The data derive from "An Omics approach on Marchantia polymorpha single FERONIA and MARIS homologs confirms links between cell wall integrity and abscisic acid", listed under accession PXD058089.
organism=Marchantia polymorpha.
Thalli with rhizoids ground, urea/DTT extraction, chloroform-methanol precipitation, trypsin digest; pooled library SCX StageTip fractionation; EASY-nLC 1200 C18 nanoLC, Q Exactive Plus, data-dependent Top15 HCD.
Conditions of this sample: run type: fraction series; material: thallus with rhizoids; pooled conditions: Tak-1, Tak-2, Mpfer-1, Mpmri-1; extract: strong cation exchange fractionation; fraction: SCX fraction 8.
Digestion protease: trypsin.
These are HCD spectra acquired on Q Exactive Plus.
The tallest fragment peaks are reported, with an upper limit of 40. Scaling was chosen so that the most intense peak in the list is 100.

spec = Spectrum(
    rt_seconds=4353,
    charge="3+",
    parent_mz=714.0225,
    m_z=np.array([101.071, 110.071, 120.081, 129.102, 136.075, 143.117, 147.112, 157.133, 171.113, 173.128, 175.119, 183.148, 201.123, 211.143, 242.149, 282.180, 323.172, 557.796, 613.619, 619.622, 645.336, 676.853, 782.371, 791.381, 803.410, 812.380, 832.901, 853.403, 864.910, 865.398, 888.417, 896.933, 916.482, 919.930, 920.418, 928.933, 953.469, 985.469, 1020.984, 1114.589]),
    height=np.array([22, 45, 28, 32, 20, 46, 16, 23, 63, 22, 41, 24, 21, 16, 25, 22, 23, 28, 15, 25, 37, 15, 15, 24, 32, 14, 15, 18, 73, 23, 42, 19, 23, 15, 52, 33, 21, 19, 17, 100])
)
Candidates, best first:
* VAIQM[Oxidation]NDTHPTLSAPELMR [99%]
Chemical formula: C90H150N26O30S2
Monoisotopic mass: 2139.0453 Da
Matched intensity: 75%
From protein: Alpha-1,4 glucan phosphorylase (AXG93_4145s1050, A0A176WM91)
Order not fixed by the main ion series: N6-D7, T8-H9, P10-T11, S13-A14, P15-M18
Annotated peaks: 101.071: immonium Q, 110.071: immonium H, 143.117: a2, 171.113: b2, 173.128: int. LS-CO, 175.119: y1, 201.123: int. LS, 242.149: int. IQ, 323.172: y5(2+), 557.796: y10(2+), 619.622: y16(3+), 645.336: y5, 676.853: y12(2+), 782.371: y14-H2O(2+), 791.381: y14(2+), 803.410: y7, 832.901: y15-CH4SO(2+), 864.910: y15(2+), 896.933: y16-CH4SO(2+), 916.482: y8, 919.930: y16-H2O(2+), 920.418: y16-NH3(2+), 928.933: y16(2+), 953.469: y17-CH4SO(2+), 985.469: y17(2+), 1020.984: y18(2+), 1114.589: y10